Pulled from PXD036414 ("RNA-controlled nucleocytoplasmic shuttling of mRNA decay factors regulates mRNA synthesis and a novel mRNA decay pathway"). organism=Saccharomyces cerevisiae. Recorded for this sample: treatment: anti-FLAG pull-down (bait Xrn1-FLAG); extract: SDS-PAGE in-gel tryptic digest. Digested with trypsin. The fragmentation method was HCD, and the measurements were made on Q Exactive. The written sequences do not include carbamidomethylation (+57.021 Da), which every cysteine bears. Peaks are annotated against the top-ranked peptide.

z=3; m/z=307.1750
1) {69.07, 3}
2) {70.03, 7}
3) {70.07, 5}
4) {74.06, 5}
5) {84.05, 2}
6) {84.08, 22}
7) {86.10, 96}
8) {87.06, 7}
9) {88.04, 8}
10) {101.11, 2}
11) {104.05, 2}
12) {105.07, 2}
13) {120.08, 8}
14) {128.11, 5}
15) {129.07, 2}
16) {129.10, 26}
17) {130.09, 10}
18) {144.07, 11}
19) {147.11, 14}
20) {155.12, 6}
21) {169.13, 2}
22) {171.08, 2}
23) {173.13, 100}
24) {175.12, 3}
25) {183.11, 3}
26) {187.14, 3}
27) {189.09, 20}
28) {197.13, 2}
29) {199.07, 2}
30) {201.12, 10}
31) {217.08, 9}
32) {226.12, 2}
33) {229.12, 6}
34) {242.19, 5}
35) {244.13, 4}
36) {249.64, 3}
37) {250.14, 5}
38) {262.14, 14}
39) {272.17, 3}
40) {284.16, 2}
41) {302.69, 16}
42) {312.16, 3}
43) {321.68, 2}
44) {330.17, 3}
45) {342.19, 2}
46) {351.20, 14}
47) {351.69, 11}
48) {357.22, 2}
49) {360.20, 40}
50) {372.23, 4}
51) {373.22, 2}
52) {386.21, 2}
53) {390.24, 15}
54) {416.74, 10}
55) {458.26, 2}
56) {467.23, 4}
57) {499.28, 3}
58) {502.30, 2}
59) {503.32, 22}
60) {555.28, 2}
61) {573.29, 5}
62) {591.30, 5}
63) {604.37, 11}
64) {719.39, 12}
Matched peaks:
147.11: y1
74.06: y1^2
262.14: y2
390.24: y3
503.32: y4
604.37: y5
302.69: y5^2
719.39: y6
360.20: y6^2
416.74: y7^2
201.12: b2
129.10: y1-H2O
130.09: y1-NH3
244.13: y2-H2O
372.23: y3-H2O
351.20: y6-H2O^2
351.69: y6-NH3^2
183.11: b2-H2O
173.13: a2
189.09: int. DT-CO
199.07: int. DT-H2O
217.08: int. DT
229.12: int. ID
242.19: int. LK
312.16: int. IDT-H2O
330.17: int. IDT
357.22: int. LKD
458.26: int. DTLK
84.08: immonium K-NH3
86.10: immonium L/I
88.04: immonium D
101.11: immonium K
ID: SIDTLKDK (0.99)
Mods: none
Molecular formula: C39H70N10O15
Precursor error: +1.0 ppm
Cleavages seen: 7 of 7
Source protein: Eukaryotic translation initiation factor 5B (FUN12, P39730)
Residues: 971-978
Taxon: Saccharomyces cerevisiae